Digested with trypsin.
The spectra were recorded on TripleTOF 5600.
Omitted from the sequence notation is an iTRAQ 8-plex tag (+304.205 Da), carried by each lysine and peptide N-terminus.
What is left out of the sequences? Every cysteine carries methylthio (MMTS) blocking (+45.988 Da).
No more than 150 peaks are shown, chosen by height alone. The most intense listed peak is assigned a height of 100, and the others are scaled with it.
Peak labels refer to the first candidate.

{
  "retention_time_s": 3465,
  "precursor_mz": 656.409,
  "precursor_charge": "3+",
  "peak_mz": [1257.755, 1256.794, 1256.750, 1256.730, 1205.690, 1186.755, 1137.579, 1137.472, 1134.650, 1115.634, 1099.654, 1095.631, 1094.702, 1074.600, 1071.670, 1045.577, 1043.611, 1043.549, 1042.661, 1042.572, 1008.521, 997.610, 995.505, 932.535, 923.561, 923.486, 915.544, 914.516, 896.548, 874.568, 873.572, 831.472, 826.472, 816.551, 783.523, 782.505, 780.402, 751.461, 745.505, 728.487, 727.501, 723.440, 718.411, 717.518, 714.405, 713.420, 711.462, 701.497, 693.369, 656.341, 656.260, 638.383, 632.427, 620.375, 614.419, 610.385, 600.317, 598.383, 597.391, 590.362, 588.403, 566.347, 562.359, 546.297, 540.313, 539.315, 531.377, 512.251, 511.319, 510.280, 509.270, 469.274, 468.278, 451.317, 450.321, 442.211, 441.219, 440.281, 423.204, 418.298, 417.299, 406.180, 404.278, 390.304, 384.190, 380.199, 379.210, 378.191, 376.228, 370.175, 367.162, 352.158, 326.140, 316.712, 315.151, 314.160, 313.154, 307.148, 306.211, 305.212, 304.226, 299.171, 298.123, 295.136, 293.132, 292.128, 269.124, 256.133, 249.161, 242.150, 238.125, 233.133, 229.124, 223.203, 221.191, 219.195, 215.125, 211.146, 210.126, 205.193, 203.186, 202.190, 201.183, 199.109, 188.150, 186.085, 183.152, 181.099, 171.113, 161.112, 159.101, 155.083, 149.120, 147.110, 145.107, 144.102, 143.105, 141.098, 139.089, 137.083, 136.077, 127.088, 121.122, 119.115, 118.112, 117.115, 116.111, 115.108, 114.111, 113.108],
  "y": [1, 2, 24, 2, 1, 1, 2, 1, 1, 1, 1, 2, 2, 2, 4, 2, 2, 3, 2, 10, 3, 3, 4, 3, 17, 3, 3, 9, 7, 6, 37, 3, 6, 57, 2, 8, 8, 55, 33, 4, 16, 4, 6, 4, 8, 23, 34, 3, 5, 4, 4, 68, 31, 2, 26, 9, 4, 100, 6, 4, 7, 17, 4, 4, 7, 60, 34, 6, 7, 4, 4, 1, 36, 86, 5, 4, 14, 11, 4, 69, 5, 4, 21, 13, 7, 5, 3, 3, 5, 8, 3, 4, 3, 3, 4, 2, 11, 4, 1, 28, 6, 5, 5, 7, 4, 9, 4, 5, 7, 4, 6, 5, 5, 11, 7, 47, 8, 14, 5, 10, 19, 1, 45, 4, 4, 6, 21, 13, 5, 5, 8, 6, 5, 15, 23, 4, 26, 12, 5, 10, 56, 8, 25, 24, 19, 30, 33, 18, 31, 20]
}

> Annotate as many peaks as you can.
tag reporter 113.108
tag reporter 114.111
tag reporter 115.108
tag reporter 116.111
tag reporter 117.115
tag reporter 118.112
tag reporter 119.115
tag reporter 121.122
internal PT-CO 171.113
internal PT-H2O 181.099
internal NA 186.085
internal PT 199.109
internal LAG 242.150
internal NAI 299.171
tag ion 305.212
a1 390.304
b1 418.298
y1 451.317
b2 531.377
y7-NH3^2 539.315
y2 598.383
b3-H2O 614.419
b3 632.427
y3 711.462
a4 717.518
b4-H2O 727.501
b4 745.505
y4 782.505
b5 816.551
b6 873.572
b6 iso1 874.568
y5 896.548
y6 997.610
b8 1071.670
y8-NH3 1134.650
y9-NH3 1205.690
b10 1256.750
b10 iso1 1257.755

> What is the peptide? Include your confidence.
{"IITLAGPTNAIFK": "99%"}

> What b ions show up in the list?
b1, b2, b3, b4, b5, b6, b8 and b10.